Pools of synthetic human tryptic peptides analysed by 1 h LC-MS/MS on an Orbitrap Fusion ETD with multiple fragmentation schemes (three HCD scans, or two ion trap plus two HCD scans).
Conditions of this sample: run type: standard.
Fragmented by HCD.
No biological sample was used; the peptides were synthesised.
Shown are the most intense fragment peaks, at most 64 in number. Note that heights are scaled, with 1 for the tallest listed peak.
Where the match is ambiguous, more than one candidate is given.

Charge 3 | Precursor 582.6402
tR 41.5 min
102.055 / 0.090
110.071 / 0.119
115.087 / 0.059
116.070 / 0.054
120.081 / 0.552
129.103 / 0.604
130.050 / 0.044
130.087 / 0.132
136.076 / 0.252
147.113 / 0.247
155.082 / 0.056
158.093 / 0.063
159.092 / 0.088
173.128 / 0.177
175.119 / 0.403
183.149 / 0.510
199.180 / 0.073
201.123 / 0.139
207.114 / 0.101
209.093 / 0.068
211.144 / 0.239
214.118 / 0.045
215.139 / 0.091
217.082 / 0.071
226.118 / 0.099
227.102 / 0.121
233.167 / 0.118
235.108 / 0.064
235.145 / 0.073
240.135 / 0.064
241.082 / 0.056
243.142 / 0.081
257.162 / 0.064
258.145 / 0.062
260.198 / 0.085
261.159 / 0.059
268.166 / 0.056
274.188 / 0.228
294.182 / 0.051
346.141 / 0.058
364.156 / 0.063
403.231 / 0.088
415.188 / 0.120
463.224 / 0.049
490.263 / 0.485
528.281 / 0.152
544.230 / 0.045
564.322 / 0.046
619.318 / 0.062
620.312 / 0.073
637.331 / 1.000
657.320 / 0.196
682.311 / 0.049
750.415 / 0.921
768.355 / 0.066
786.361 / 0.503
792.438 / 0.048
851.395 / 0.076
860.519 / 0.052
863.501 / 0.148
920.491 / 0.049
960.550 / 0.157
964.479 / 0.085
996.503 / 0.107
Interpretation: NKGDLEEPIIFSEVR
Certainty: 0.98
Modified residues: none | Matched intensity: 66% | Bonds covered: 11 of 14 | Measured neutral mass: 1744.899 Da
Explained peaks:
637.331 y5
750.415 y6
120.081 immonium F
183.149 int(PI-CO)
786.361 b7
490.263 y4
175.119 y1
211.144 int(PI)
274.188 y2
657.320 b6
960.550 y8
528.281 b5
863.501 y7
227.102 int(EP)
233.167 int(IF-CO)
996.503 b9
207.114 int(FS-CO)
226.118 b2-NH3
102.055 immonium E
403.231 y3
243.142 b2
217.082 int(SE)
209.093 int(EP-H2O)
768.355 b7-H2O
235.108 int(FS)
257.162 y2-NH3
158.093 y1-NH3
619.318 y5-H2O
261.159 int(IF)